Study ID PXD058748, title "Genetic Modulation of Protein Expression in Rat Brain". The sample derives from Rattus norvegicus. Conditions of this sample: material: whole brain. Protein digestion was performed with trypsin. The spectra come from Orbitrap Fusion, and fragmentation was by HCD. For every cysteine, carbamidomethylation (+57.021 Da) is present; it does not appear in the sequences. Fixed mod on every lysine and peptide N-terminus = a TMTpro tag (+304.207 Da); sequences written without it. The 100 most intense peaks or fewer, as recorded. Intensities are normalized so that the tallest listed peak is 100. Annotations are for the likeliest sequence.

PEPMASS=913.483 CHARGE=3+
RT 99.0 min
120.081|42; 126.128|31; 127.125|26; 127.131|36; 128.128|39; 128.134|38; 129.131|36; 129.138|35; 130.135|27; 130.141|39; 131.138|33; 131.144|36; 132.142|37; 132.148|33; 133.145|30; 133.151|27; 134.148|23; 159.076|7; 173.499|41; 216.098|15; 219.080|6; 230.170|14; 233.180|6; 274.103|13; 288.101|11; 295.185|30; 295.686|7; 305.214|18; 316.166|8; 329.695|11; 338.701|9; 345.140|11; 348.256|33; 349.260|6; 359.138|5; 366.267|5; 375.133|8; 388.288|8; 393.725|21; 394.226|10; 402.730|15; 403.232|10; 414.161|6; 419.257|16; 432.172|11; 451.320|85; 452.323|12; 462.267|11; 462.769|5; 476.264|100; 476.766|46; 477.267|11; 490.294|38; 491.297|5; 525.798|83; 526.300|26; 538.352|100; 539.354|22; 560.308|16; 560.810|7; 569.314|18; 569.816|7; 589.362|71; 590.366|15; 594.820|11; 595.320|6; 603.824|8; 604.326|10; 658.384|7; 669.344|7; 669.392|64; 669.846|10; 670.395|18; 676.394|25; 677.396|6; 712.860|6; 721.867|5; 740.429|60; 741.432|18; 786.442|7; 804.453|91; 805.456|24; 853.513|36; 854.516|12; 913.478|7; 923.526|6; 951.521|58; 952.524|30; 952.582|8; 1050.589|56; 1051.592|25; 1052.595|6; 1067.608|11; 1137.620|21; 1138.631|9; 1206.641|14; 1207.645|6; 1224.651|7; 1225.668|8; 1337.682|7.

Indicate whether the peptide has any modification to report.
No modification to report.

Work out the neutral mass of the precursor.
Take the m/z, subtract 1.00728, multiply what remains by 3, and you get 2737.427 Da.

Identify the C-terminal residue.
Lysine, i.e. K.

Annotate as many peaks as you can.
451.320 -> y1 +K, 538.352 -> y2 +S, 669.392 -> y3 +M, 740.429 -> y4 +A, 853.513 -> y5 +L, 952.582 -> y6 +V, 1067.608 -> y7 +D, 1225.668 -> y9 +SA, 419.257 -> b1 +N, 490.294 -> b2 +A, 589.362 -> b3 +V, 676.394 -> b4 +S, 804.453 -> b5 +Q, 951.521 -> b6 +F, 1050.589 -> b7 +V, 1137.620 -> b8 +S, 1224.651 -> b9 +S, 525.798 -> y7-NH3^2+, 658.384 -> b4-H2O, 786.442 -> b5-H2O, 1206.641 -> b9-H2O, 1337.682 -> b10-H2O, 923.526 -> a6, 913.478 -> prec^3+, 159.076 -> SA internal, 216.098 -> SQ internal, 219.080 -> SM internal, 274.103 -> SAD internal, 345.140 -> ASAD internal, 120.081 -> imm F, 305.214 -> intact tag, 126.128 -> reporter, 127.125 -> reporter, 127.131 -> reporter, 128.128 -> reporter, 128.134 -> reporter, 129.131 -> reporter, 129.138 -> reporter, 130.135 -> reporter, 130.141 -> reporter, 131.138 -> reporter, 131.144 -> reporter, 132.142 -> reporter, 132.148 -> reporter, 133.145 -> reporter, 133.151 -> reporter, 134.148 -> reporter, 452.323 -> y1 isotope, 491.297 -> b2 isotope, 526.300 -> y7-NH3^2+ isotope, 539.354 -> y2 isotope, 590.366 -> b3 isotope, 670.395 -> y3 isotope, 677.396 -> b4 isotope, 741.432 -> y4 isotope, 805.456 -> b5 isotope, 854.516 -> y5 isotope, 952.524 -> b6 isotope, 1051.592 -> b7 isotope, 1052.595 -> b7 2nd isotope, 1138.631 -> b8 isotope, 1207.645 -> b9-H2O isotope

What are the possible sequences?
NAVSQFVSSMSASADVLAMSK
Assignment confidence: 99%

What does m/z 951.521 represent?
m/z 951.521 = b6; the first 6 residues (NAVSQF), charge 1+.

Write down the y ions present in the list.
y1, y2, y3, y4, y5, y6, y7 and y9.

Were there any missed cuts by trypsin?
Zero missed sites.